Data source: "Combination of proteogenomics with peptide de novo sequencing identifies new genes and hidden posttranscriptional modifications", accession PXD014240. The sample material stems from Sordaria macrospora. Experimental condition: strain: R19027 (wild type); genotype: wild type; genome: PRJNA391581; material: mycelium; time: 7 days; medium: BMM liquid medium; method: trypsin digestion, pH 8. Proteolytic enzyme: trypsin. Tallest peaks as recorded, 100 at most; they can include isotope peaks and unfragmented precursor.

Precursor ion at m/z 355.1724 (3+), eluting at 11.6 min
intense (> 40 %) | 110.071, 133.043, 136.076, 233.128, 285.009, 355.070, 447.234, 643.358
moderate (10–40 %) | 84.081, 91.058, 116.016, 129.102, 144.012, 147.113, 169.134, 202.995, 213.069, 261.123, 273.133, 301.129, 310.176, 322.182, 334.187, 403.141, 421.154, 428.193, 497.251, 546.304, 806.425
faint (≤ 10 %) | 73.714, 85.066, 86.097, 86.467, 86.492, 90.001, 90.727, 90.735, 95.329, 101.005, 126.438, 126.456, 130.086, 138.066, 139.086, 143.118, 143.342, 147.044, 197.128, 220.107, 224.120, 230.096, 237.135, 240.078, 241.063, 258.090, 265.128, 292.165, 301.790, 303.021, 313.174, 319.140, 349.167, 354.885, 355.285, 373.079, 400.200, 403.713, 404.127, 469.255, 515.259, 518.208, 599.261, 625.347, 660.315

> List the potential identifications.
C(cam)PYPVHYK
Conf.: 99%
Runners-up: none found

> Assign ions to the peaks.
84.081  imm K-NH3
110.071  imm H
129.102  y1-H2O
130.086  y1-NH3
133.043  a1
136.076  imm Y
147.113  y1
169.134  int PV-CO
197.128  int PV
224.120  y3++
230.096  a2
233.128  int PY-CO
237.135  int VH
240.078  b2-H2O
258.090  b2
261.123  int PY
273.133  int HY-CO
292.165  y2-H2O
301.129  int HY
310.176  y2
322.182  y5++
334.187  int PVH
349.167  p-H2O+++
400.200  int VHY
403.141  b3-H2O
403.713  y6++
421.154  b3
447.234  y3
497.251  int YPVH
518.208  b4
546.304  y4
599.261  b5-H2O
643.358  y5
806.425  y6